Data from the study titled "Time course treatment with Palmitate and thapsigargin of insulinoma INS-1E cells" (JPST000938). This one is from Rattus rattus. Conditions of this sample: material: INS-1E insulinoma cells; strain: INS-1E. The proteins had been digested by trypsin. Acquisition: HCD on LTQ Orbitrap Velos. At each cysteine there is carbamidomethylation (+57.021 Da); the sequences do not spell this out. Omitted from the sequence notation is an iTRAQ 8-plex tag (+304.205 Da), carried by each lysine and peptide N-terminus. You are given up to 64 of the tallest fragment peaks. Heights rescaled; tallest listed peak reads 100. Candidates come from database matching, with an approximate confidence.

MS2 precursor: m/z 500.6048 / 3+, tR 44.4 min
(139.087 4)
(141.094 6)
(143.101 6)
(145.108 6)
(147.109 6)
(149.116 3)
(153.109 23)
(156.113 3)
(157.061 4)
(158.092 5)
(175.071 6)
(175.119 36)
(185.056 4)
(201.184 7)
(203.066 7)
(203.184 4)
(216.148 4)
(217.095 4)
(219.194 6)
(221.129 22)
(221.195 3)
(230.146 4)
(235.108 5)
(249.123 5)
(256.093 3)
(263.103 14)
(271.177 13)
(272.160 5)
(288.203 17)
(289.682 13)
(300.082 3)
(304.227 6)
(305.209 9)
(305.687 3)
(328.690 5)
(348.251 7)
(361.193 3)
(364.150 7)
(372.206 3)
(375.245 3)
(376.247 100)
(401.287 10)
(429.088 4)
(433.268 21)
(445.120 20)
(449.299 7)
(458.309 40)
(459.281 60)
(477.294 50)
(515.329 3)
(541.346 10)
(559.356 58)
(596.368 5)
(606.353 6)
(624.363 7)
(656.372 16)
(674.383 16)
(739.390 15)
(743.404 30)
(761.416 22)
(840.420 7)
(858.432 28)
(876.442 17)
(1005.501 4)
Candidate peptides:
* ATFDSDTGLLR [99%]
Mods: only the fixed ones; Formula: C58[13C]7H106N17[15N]O22; Bond coverage: 10 of 10; Source protein: Alpha-mannosidase (Man2b1, F7FG85); Stretches of unproven order: none
Peak labels:
(139.087 4) [none]
(141.094 6) [none]
(143.101 6) [none]
(145.108 6) [none]
(147.109 6) [none]
(149.116 3) [none]
(153.109 23) [none]
(156.113 3) [none]
(157.061 4) [none]
(158.092 5) [y1-NH3]
(175.071 6) [int(DS-CO)]
(175.119 36) [y1]
(185.056 4) [int(DS-H2O)]
(201.184 7) [none]
(203.066 7) [int(DS)]
(203.184 4) [none]
(216.148 4) [none]
(217.095 4) [none]
(219.194 6) [none]
(221.129 22) [int(TF-CO)]
(221.195 3) [none]
(230.146 4) [none]
(235.108 5) [int(FD-CO)]
(249.123 5) [int(TF)]
(256.093 3) [none]
(263.103 14) [int(FD)]
(271.177 13) [y2-NH3]
(272.160 5) [int(TGL)]
(288.203 17) [y2]
(289.682 13) [none]
(300.082 3) [none]
(304.227 6) [none]
(305.209 9) [whole tag]
(305.687 3) [none]
(328.690 5) [y6-H2O²⁺]
(348.251 7) [a1]
(361.193 3) [none]
(364.150 7) [int(TFD)]
(372.206 3) [y7-H2O²⁺]
(375.245 3) [none]
(376.247 100) [b1]
(401.287 10) [y3]
(429.088 4) [none]
(433.268 21) [none]
(445.120 20) [none]
(449.299 7) [a2]
(458.309 40) [y4]
(459.281 60) [none]
(477.294 50) [b2]
(515.329 3) [none]
(541.346 10) [y5-H2O]
(559.356 58) [y5]
(596.368 5) [a3]
(606.353 6) [b3-H2O]
(624.363 7) [b3]
(656.372 16) [y6-H2O]
(674.383 16) [y6]
(739.390 15) [b4]
(743.404 30) [y7-H2O]
(761.416 22) [y7]
(840.420 7) [none]
(858.432 28) [y8-H2O]
(876.442 17) [y8]
(1005.501 4) [y9-H2O]